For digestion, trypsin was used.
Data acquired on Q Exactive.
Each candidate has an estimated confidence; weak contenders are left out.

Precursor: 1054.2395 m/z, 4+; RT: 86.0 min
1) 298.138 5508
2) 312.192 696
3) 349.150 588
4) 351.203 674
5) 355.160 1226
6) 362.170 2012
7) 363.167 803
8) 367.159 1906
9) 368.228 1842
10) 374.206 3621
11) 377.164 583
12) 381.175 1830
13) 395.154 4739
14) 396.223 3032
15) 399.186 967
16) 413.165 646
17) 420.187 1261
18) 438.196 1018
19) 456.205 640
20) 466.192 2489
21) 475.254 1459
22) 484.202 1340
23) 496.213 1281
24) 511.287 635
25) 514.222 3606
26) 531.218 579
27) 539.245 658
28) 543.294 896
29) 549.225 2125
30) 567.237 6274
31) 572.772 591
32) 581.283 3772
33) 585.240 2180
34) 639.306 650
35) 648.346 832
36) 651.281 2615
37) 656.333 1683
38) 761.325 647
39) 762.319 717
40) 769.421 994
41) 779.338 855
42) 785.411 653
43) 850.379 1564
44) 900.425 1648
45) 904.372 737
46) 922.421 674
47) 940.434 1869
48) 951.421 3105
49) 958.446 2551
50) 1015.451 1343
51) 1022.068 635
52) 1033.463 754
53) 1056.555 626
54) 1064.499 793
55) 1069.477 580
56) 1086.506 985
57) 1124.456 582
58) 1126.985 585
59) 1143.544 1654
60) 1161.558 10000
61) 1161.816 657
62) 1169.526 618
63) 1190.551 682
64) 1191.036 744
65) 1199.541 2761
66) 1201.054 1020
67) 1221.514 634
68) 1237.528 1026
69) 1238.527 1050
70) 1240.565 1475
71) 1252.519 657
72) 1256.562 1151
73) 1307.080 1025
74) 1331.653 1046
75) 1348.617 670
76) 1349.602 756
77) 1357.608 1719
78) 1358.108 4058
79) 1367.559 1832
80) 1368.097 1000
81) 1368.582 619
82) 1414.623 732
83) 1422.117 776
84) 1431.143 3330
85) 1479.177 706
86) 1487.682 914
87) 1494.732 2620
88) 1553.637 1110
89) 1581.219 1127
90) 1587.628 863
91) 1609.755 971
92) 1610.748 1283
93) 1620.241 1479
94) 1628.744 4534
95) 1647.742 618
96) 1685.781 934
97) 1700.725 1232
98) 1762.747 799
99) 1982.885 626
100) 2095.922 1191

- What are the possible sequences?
  EGPEATPYLPNAIFTTNPYC(+57.02)RPDDYGIPITAQHHDDK
Probability correct: 99%

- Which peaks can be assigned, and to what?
  377.164 -> y3 | 514.222 -> y4 | 651.281 -> y5 | 779.338 -> y6 | 850.379 -> y7 | 951.421 -> y8 | 1064.499 -> y9 | 1161.558 -> y10 | 581.283 -> y10^2 | 1331.653 -> y12 | 1494.732 -> y13 | 1609.755 -> y14 | 1069.477 -> y18^2 | 1199.541 -> y20^2 | 1256.562 -> y21^2 | 1307.080 -> y22^2 | 1357.608 -> y23^2 | 1431.143 -> y24^2 | 1487.682 -> y25^2 | 1628.744 -> y28^2 | 413.165 -> b4 | 484.202 -> b5 | 585.240 -> b6 | 958.446 -> b9 | 1169.526 -> b11 | 1240.565 -> b12 | 496.213 -> y4-H2O | 761.325 -> y6-H2O | 762.319 -> y6-NH3 | 1143.544 -> y10-H2O | 572.772 -> y10-NH3^2 | 1190.551 -> y20-H2O^2 | 1191.036 -> y20-NH3^2 | 1348.617 -> y23-H2O^2 | 1479.177 -> y25-NH3^2 | 1620.241 -> y28-NH3^2 | 395.154 -> b4-H2O | 466.192 -> b5-H2O | 567.237 -> b6-H2O | 940.434 -> b9-H2O | 1685.781 -> b16-NH3 | 456.205 -> a5 | 298.138 -> int. PEA | 312.192 -> int. PIT | 355.160 -> int. GPEA | 362.170 -> int. TPY | 374.206 -> int. PYL | 396.223 -> int. LPNA | 399.186 -> int. PEAT | 475.254 -> int. TPYL | 511.287 -> int. PITAQ | 648.346 -> int. PITAQH | 656.333 -> int. PYLPNA | 1358.108 -> y23^2 iso1 | 1610.748 -> y14 iso1

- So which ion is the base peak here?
  m/z 1161.558, ion y10, the last 10 residues (PITAQHHDDK), charge 1+.